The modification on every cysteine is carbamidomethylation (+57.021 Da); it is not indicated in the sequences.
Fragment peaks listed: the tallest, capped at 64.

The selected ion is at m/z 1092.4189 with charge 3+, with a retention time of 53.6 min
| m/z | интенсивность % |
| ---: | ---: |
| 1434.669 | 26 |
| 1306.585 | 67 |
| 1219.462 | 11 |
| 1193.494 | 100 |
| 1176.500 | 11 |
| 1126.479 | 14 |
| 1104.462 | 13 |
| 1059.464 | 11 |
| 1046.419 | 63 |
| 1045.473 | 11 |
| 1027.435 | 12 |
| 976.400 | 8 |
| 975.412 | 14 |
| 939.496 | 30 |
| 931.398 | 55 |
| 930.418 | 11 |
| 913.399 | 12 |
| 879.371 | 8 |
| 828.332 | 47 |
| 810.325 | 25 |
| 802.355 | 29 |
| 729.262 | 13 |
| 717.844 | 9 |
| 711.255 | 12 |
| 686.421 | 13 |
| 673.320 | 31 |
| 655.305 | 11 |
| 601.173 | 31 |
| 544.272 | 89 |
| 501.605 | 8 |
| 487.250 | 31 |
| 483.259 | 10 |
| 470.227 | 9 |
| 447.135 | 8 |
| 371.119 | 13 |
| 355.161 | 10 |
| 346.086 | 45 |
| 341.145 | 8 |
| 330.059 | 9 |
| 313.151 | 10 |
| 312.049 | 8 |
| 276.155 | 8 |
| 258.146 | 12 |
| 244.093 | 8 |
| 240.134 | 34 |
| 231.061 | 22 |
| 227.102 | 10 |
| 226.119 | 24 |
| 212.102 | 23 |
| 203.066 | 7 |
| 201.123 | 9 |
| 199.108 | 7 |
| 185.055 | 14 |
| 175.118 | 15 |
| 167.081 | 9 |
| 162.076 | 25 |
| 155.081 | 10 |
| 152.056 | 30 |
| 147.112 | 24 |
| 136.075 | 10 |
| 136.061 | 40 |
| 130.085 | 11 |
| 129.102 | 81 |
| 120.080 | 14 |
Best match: DDDAS(+79.97)DKVFEDNS(+79.97)NEKLFDEEEGPNEK (prob. 99%)
Monoisotopic mass: 3274.2388 Da
Intensity explained: 66%
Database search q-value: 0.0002
Residues the ladder does not order: A4-E15, P24-N25
Ion assignments: 1193.49 y10, 544.27 y5, 129.10 y1-H2O, 1306.59 y11, 1046.42 y9, 931.40 y8, 828.33 b8-H3PO4, 346.09 b3, 673.32 y6, 487.25 y4, 601.17 b6-H3PO4, 802.36 y7, 1434.67 y12, 147.11 y1, 212.10 int. PN, 231.06 b2, 975.41 b9-H3PO4, 1126.48 y19-H3PO4^2, 120.08 Imm-F, 729.26 b7-H3PO4, 258.15 y2-H2O, 130.09 y1-NH3, 1219.46 b11-H3PO4, 655.31 y6-H2O, 155.08 int. GP, 717.84 y12^2, 470.23 y4-NH3, 276.16 y2, 341.15 int. PNE, 244.09 int. NE, 203.07 a2

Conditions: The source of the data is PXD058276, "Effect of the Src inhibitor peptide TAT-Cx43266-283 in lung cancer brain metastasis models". Taxonomy: Mus musculus. Lysis in 8 M urea/HEPES with phosphatase inhibitors, reduction with DTT, alkylation with iodoacetamide, immobilized trypsin digestion, AssayMAP Bravo desalting and TiO2 phosphopeptide enrichment; LC-MS/MS on a Q Exactive. Conditions of this sample: extract: phosphopeptides (titanium dioxide enrichment). Protease: trypsin. What were the spectra measured on? Q Exactive.